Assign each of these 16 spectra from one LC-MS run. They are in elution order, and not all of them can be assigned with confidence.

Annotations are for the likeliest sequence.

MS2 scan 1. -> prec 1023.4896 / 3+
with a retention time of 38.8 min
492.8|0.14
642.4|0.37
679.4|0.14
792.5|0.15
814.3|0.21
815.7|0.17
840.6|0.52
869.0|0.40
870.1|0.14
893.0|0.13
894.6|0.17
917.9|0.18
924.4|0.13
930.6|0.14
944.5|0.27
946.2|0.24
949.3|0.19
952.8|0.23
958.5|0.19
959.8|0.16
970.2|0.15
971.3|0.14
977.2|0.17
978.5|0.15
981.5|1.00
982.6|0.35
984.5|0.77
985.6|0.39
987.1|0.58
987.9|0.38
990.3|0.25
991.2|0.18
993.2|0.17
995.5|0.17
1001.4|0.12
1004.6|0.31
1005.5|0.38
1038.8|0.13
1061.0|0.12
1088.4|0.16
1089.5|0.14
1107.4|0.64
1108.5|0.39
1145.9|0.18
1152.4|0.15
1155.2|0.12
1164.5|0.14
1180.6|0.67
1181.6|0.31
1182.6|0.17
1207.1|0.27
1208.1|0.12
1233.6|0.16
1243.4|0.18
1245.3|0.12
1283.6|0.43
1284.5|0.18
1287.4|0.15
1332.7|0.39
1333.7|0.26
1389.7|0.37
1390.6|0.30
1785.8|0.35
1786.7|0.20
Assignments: [(492.8, "y10++"), (642.4, "y13++"), (814.3, "y8+"), (840.6, "y17++"), (869.0, "y18++"), (894.6, "b9+"), (952.8, "y20++"), (978.5, "b22++"), (981.5, "y21++"), (984.5, "y10+"), (985.6, "y10+ isotope"), (1088.4, "y24++"), (1107.4, "b12+"), (1108.5, "b12+ isotope"), (1152.4, "y25++ or y12-H2O+"), (1164.5, "b13+"), (1207.1, "y26-H2O++"), (1283.6, "y13+"), (1284.5, "y13+ isotope"), (1332.7, "b15+"), (1333.7, "b15+ isotope"), (1389.7, "b16+"), (1390.6, "b16+ isotope"), (1785.8, "b20+"), (1786.7, "b20+ isotope")]
Sequence: GPQGLQGQQGGVGPAGPP[Oxidation]GEP[Oxidation]GEP[Oxidation]GPMGPIGSR
Estimated confidence: unlikely, 35%

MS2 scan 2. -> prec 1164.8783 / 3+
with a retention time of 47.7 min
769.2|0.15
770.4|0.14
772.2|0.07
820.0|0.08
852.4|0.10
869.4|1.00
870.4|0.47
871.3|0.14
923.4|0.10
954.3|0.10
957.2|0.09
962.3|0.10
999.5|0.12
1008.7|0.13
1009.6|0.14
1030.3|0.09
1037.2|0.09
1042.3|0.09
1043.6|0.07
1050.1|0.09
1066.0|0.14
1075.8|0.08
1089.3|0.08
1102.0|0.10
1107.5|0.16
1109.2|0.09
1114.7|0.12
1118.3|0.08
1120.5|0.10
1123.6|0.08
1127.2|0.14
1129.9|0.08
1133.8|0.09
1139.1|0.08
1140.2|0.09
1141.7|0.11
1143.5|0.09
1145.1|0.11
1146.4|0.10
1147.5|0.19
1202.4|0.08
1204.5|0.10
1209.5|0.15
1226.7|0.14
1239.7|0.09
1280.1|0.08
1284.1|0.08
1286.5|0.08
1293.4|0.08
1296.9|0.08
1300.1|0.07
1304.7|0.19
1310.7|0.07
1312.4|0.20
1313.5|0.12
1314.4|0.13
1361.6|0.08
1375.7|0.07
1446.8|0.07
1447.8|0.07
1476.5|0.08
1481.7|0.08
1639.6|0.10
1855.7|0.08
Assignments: [(772.2, "y7+"), (852.4, "y8-NH3+"), (869.4, "y8+"), (870.4, "y8+ isotope"), (999.5, "y19-H2O++"), (1008.7, "y19++"), (1066.0, "y20++"), (1133.8, "b19++"), (1147.5, "a10+"), (1209.5, "y22++ or y12-NH3+"), (1312.4, "b23++"), (1361.6, "b11+"), (1476.5, "b12+"), (1639.6, "b13+")]
Sequence: LNVFKNDQDTWDYTNPNLSGQGDPGSNPNKR at M+1
Estimated confidence: likely, 65%
Close rivals: LN[Deamidated]VFKNDQDTWDYTNPNLSGQGDPGSNPNKR (unlikely, 5%)

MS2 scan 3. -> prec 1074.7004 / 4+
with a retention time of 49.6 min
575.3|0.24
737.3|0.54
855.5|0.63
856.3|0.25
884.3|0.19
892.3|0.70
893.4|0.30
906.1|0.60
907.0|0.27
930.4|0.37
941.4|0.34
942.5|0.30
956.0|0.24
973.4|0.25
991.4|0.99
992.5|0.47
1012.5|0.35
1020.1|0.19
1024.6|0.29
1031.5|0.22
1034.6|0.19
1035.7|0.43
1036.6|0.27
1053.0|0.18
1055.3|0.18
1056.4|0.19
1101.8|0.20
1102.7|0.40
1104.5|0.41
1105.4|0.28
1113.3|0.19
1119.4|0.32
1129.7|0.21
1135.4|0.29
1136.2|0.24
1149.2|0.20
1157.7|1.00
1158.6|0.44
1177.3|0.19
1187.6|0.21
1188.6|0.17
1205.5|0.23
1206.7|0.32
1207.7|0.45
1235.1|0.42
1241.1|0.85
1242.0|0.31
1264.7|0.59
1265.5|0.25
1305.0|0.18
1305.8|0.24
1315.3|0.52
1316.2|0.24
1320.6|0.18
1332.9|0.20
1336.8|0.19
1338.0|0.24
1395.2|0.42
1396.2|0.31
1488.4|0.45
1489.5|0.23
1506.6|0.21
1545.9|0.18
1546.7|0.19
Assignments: [(575.3, "b5+"), (737.3, "y6+"), (855.5, "y15++"), (884.3, "y7+"), (892.3, "b8+"), (893.4, "b8+ isotope"), (906.1, "y16++"), (930.4, "y24+++"), (941.4, "y8+"), (973.4, "b9-H2O+ or y25+++"), (991.4, "b9+"), (992.5, "b9+ isotope"), (1012.5, "y9+"), (1104.5, "b10+"), (1105.4, "b10+ isotope"), (1113.3, "b20++"), (1135.4, "y30+++"), (1157.7, "y20++"), (1187.6, "b11-H2O+"), (1188.6, "b11-H2O+ isotope"), (1205.5, "b11+"), (1241.1, "y33+++"), (1264.7, "y22++"), (1315.3, "y23++"), (1320.6, "b12+"), (1395.2, "y24++"), (1488.4, "y26++"), (1506.6, "b14+"), (1545.9, "y27++")]
Sequence: ALTC[Carbamidomethyl]EPGYVLTDGEC[Carbamidomethyl]TDVDEC[Carbamidomethyl]VTGTHNC[Carbamidomethyl]QAGFSC[Carbamidomethyl]QNTK at M+1
Estimated confidence: probable, 90%
Mods: carbamidomethylation on C4, carbamidomethylation on C15, carbamidomethylation on C21, carbamidomethylation on C28 and carbamidomethylation on C34

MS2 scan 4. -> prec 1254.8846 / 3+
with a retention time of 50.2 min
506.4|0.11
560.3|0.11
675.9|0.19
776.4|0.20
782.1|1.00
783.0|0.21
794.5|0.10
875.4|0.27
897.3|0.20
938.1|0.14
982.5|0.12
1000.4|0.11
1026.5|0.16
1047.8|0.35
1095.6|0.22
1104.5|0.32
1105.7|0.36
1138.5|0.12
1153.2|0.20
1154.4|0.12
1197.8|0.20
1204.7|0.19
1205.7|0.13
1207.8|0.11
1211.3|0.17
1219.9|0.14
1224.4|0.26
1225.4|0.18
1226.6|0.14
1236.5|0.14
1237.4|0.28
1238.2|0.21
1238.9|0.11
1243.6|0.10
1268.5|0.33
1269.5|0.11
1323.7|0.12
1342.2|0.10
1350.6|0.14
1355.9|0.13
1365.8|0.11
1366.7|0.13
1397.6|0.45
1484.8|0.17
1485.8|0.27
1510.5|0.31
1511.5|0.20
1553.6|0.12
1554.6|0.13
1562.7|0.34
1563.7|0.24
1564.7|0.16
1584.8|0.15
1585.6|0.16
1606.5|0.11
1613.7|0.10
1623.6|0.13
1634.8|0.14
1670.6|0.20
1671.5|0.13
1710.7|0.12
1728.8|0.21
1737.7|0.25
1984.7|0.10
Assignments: [(560.3, "y4+"), (675.9, "y11++"), (776.4, "y6+"), (782.1, "y13++"), (794.5, "b9+"), (875.4, "y7+"), (1047.8, "y17++"), (1104.5, "y9+"), (1138.5, "b12+"), (1236.5, "b13-NH3+"), (1350.6, "y11+"), (1484.8, "y26++ or b29-H2O++"), (1553.6, "b17+"), (1554.6, "b17+ isotope"), (1562.7, "y13+"), (1563.7, "y13+ isotope"), (1584.8, "y28++")]
Sequence: ASAGHAVSITQDDGGADDWETDPDFVNDVSEKEQR at M+1
Estimated confidence: unlikely, 25%
Close rivals: ASAGHAVSITQ[Deamidated]DDGGADDWETDPDFVNDVSEKEQR (unlikely, 20%)

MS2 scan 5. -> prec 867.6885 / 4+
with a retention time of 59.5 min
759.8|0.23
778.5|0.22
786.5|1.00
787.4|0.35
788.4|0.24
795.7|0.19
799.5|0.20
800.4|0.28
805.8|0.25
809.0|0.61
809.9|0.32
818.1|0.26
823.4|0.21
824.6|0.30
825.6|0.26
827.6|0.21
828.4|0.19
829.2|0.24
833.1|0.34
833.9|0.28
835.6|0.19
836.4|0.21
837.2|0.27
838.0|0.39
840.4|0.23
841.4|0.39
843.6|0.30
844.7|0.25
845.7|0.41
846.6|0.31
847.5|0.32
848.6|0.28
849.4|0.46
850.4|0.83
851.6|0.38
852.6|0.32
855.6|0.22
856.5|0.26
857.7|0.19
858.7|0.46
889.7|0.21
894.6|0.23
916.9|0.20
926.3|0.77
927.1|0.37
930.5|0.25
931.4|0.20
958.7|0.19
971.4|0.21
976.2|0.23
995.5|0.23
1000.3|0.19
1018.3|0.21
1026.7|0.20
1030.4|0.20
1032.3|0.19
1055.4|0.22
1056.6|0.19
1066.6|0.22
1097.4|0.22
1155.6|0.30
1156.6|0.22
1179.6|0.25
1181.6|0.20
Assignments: [(786.5, "y7+"), (787.4, "y7+ isotope"), (809.0, "b15++"), (926.3, "y17++"), (930.5, "b8+"), (1155.6, "y22++")]
Sequence: YSFKGPHLVQSDGTVPFWAHAGNAIPSADQIR at M+1
Estimated confidence: possible, 45%

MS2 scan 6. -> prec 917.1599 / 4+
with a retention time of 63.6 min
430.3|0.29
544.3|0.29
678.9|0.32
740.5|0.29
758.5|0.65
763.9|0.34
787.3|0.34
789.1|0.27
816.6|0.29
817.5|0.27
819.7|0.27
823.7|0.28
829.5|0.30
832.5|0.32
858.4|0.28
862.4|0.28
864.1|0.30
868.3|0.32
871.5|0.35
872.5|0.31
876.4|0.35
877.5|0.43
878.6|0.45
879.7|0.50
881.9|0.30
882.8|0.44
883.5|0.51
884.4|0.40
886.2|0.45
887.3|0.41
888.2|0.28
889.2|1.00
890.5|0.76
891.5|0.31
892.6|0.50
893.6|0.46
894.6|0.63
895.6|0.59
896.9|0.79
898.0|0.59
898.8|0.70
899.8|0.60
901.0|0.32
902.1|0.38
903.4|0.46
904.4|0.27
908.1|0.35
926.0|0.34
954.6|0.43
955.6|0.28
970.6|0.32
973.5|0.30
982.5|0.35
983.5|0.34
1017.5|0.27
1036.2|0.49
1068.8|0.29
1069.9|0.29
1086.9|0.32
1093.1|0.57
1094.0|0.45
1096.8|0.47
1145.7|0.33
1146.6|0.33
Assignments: [(430.3, "y4+"), (544.3, "y5+"), (678.9, "b11++"), (758.5, "y7+"), (832.5, "b14++"), (954.6, "b16++"), (1017.5, "y9+"), (1036.2, "b17++"), (1093.1, "b18++")]
Sequence: FQDEATC[Carbamidomethyl]KDTC[Carbamidomethyl]PPLMLYNPTTYQMDVNPEGK at M+2
Estimated confidence: probable, 90%
Mods: carbamidomethylation on C7 and carbamidomethylation on C11

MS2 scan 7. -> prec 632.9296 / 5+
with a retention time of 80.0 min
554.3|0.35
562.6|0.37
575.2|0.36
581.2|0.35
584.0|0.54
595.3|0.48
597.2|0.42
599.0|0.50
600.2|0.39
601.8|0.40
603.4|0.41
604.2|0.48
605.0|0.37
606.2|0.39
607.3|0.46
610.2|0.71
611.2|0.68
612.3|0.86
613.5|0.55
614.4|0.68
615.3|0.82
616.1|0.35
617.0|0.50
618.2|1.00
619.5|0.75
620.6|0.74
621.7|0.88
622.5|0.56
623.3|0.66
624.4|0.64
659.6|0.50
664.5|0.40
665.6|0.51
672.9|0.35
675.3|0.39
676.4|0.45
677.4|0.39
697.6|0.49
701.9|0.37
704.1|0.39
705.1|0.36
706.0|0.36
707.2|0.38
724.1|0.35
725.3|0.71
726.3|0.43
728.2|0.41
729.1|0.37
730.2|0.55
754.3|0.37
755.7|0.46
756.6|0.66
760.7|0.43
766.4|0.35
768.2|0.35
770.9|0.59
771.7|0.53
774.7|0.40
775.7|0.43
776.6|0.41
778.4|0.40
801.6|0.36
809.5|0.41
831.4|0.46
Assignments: nothing assigned
Sequence: VIQLGTLVDNLTVDPATGDILAGC[Carbamidomethyl]HPNPMK at M+1
Estimated confidence: unlikely, 30%

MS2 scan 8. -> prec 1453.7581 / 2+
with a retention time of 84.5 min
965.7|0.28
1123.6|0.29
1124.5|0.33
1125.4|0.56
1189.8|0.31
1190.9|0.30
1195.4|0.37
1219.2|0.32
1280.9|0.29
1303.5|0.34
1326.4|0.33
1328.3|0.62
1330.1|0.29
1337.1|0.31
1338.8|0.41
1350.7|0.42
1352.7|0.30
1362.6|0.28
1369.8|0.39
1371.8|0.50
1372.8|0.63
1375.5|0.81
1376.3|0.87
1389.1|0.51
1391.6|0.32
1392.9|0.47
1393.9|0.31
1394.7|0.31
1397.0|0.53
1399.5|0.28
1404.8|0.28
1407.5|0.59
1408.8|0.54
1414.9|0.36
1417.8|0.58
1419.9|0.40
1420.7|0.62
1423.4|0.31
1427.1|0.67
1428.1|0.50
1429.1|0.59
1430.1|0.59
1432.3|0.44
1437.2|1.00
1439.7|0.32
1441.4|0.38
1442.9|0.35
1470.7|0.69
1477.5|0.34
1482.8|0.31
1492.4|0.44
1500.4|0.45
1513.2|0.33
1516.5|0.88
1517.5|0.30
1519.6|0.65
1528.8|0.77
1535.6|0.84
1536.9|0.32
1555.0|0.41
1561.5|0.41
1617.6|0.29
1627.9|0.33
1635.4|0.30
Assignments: nothing assigned
Sequence: no peptide assigned

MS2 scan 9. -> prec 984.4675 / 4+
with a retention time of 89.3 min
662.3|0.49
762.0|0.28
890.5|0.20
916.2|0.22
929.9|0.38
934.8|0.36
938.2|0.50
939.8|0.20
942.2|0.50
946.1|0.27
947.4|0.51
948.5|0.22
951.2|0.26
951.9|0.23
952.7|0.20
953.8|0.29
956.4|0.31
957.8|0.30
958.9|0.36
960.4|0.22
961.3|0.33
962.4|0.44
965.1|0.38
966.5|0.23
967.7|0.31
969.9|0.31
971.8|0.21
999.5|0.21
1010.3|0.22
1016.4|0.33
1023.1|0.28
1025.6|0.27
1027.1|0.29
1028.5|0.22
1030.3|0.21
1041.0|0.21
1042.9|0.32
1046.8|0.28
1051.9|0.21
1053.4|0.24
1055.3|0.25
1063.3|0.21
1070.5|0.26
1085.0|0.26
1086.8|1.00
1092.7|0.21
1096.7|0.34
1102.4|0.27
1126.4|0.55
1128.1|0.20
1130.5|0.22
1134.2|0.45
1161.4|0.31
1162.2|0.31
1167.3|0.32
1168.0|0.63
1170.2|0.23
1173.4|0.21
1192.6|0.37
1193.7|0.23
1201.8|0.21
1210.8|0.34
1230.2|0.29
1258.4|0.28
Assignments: nothing assigned
Sequence: not identified

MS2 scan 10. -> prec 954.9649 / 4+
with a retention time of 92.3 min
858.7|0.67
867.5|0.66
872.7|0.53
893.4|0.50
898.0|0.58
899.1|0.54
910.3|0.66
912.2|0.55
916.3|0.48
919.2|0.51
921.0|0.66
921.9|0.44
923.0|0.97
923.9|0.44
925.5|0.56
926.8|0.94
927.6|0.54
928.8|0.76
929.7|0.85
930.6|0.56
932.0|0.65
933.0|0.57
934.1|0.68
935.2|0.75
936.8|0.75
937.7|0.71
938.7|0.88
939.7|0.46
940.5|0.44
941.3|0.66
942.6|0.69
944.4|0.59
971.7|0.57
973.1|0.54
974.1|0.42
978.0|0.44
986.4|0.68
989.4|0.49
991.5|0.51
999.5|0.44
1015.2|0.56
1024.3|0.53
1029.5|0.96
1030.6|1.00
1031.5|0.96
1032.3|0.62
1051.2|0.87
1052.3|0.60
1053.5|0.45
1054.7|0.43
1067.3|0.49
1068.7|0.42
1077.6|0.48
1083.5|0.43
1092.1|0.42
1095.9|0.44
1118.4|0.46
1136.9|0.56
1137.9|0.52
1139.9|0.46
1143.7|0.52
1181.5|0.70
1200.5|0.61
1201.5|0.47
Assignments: [(989.4, "b9+"), (1029.5, "y8+"), (1200.5, "y10+")]
Sequence: SMLQSLSQNPDLAAQMMLNNPLFAGNPQLQEQMR at M+1
Estimated confidence: unlikely, 25%

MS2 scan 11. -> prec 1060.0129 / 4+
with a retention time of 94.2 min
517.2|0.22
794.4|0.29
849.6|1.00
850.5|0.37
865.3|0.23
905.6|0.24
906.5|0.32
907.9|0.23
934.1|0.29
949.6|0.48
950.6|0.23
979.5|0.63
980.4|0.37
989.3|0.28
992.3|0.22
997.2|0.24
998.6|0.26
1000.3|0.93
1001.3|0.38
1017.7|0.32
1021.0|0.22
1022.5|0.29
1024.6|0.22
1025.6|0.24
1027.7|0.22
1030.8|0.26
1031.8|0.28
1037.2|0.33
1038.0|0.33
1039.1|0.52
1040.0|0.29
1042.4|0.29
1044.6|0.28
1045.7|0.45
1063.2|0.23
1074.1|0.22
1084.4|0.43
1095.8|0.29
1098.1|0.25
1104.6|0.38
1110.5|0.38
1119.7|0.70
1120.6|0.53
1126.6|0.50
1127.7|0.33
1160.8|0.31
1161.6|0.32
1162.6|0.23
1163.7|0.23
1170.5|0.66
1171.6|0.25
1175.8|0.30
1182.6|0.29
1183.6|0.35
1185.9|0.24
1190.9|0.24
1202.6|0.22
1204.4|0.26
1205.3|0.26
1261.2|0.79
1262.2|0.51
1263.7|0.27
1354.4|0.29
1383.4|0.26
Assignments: [(517.2, "y4+"), (794.4, "y6+"), (849.6, "y14++"), (865.3, "y7+"), (934.1, "b17++"), (949.6, "y16++"), (979.5, "y8+"), (980.4, "y8+ isotope"), (998.6, "b18++"), (1063.2, "b19++"), (1119.7, "b20++"), (1126.6, "y9+"), (1127.7, "y9+ isotope"), (1170.5, "b21++"), (1185.9, "y20++")]
Sequence: TLMMFVTVSGNPTEKETEEITSLWQGSLFNANYDVQR at M+1
Estimated confidence: likely, 80%

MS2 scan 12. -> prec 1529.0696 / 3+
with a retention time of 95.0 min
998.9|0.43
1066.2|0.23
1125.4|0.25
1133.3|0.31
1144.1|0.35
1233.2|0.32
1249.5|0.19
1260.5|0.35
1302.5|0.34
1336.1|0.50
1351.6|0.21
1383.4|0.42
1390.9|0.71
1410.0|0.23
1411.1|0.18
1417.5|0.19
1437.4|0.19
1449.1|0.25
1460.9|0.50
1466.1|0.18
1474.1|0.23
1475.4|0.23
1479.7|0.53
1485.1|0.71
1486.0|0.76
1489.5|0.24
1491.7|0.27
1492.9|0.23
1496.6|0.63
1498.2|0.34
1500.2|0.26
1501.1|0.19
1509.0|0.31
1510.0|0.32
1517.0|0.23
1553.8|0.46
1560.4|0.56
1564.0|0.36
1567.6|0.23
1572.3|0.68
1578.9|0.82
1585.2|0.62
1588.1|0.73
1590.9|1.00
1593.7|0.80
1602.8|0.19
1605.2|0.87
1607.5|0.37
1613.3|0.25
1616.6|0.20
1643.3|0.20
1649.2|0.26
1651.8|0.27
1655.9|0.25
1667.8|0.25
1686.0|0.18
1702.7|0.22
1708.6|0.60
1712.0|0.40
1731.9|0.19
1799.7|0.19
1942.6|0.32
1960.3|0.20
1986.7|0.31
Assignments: [(1302.5, "b24++ or b12-NH3+"), (1390.9, "y35+++"), (1417.5, "b37+++"), (1491.7, "y24++"), (1496.6, "b27++"), (1560.4, "b28++"), (1593.7, "y12+"), (1602.8, "b15+"), (1605.2, "y26++"), (1731.9, "b16+")]
Sequence: NGKDVGIRC[Carbamidomethyl]VGYGPEEDLTNITDVQFLQSTRPQMPFWC[Carbamidomethyl]R at M+1
Estimated confidence: unlikely, 30%

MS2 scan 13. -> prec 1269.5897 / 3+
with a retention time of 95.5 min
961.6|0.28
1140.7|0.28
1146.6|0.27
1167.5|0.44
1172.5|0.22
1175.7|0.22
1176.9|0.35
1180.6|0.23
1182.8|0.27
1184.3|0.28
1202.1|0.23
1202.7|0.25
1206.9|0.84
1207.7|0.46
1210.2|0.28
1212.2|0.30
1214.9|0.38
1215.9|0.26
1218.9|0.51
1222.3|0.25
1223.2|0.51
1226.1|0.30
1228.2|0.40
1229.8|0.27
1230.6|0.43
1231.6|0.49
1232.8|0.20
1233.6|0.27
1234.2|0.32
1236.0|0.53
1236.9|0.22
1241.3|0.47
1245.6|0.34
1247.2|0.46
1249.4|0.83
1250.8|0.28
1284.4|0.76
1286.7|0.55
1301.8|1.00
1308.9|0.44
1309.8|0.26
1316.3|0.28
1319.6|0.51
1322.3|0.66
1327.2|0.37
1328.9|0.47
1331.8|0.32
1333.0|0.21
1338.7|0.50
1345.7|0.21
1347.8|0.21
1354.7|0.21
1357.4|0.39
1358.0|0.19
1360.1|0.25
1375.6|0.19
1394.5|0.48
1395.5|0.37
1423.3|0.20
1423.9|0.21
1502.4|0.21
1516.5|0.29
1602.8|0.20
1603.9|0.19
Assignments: [(961.6, "y8+"), (1172.5, "b10-H2O+"), (1175.7, "y10+"), (1206.9, "y22++"), (1308.9, "y24++"), (1316.3, "b24++"), (1394.5, "b12+"), (1395.5, "b12+ isotope"), (1423.3, "b26++"), (1602.8, "y15+"), (1603.9, "y15+ isotope")]
Sequence: HVWFGESMTDGFPFEYGSEGSDPADVAIQLTFLR at M+1
Estimated confidence: possible, 40%

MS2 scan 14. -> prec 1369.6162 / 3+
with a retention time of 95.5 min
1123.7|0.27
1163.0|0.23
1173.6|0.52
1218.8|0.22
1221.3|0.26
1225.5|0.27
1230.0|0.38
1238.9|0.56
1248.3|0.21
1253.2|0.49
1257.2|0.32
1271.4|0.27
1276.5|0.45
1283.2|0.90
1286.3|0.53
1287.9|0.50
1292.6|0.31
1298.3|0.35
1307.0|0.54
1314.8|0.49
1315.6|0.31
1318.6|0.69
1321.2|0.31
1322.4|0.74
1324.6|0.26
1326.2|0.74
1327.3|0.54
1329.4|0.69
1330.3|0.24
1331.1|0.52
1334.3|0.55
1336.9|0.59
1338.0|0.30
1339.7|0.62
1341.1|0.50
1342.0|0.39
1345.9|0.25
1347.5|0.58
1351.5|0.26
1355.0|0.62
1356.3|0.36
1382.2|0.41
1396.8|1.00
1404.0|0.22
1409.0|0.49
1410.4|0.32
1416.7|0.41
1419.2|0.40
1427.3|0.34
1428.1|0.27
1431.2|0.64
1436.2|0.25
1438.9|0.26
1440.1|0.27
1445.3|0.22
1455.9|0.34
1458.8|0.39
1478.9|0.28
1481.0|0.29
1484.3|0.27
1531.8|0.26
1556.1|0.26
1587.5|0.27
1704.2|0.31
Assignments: nothing assigned
Sequence: unknown

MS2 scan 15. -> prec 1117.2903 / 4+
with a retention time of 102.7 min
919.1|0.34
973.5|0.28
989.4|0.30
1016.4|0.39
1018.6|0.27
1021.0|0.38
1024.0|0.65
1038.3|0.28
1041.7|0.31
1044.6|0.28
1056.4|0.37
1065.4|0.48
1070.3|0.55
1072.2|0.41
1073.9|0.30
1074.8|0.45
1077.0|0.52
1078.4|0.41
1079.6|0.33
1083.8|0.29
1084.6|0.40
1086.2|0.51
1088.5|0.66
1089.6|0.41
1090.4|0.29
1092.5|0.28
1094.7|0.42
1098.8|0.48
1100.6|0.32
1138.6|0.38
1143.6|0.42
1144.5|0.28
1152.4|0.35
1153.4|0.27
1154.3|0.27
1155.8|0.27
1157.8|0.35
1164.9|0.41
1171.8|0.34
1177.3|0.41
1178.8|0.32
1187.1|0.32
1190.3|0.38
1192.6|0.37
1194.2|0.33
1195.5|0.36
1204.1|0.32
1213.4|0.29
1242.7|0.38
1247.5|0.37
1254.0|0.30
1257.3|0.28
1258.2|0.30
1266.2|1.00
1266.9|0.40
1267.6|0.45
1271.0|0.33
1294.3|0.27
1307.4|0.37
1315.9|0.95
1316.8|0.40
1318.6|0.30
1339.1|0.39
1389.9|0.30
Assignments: [(989.4, "y8+"), (1152.4, "y9+"), (1153.4, "y9+ isotope"), (1155.8, "b10+"), (1266.2, "y21++ or y31+++"), (1315.9, "y22++"), (1318.6, "b11+")]
Sequence: TVEAIRELNEYLEQFVGDQEAWHELAELYINEHDYAK at M+1
Estimated confidence: possible, 60%

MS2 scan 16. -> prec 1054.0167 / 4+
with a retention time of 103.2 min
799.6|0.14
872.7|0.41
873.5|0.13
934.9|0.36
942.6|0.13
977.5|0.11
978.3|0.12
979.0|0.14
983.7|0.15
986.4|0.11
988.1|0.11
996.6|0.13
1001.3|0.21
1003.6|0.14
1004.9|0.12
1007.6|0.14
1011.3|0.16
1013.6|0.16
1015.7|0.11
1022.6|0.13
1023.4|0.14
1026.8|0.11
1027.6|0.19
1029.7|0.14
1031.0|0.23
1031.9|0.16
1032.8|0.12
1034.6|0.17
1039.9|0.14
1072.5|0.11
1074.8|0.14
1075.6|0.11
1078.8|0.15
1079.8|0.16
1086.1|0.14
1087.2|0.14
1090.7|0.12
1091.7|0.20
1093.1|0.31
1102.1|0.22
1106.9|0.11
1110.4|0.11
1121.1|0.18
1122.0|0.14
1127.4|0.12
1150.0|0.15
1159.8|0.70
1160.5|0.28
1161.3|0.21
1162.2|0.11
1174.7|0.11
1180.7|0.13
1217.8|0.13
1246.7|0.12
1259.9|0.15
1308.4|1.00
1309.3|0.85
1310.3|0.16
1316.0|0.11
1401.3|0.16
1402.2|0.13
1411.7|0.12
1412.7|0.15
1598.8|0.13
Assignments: [(872.7, "y23+++"), (934.9, "y24+++"), (977.5, "b8+"), (1007.6, "y8-H2O+"), (1072.5, "b9-H2O+"), (1090.7, "b9+"), (1159.8, "y20++"), (1259.9, "y22++"), (1308.4, "y23++"), (1401.3, "y24++"), (1411.7, "b12+")]
Sequence: TPEPEFYLISSFWPSLPSNMDAAYEVTNRDTVFIFK at M+1
Estimated confidence: possible, 60%

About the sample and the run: Source organism: Mus musculus. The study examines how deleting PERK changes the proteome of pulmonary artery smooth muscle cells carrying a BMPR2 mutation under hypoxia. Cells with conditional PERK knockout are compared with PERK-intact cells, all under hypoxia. Sample details: material: pulmonary artery smooth muscle cells; treatment: hypoxia. enzyme=trypsin. MS/MS acquired on Orbitrap Fusion ETD. Expect fragment mass errors of up to 0.5 m/z.